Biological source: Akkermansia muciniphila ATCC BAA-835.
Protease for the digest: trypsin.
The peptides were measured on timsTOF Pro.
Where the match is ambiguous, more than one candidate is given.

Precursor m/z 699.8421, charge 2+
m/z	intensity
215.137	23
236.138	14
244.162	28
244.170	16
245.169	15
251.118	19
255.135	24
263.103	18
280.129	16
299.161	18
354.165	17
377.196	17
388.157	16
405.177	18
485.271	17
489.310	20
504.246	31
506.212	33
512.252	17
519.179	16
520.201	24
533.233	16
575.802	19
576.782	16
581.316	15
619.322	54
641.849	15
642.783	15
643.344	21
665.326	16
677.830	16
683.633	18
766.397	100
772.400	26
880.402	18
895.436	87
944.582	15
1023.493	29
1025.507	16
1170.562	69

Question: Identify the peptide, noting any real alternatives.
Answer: IDFQEFMIMPK
Chance of being right: 99%

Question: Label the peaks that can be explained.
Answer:
766.397	y6
895.436	y7
1170.562	y9
619.322	y5
504.246	b4
1023.493	y8
244.162	y2
520.201	internal DFQE
405.177	internal FQE
263.103	internal DF
512.252	y8^2
576.782	y9-H2O^2

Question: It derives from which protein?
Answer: Enolase (eno_2, A0A6N2VIF9), residues 164 to 174 (shared; other genes: 1).

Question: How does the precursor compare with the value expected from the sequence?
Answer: The theoretical value, m/z 699.8434, yields a relative error of -1.9 ppm.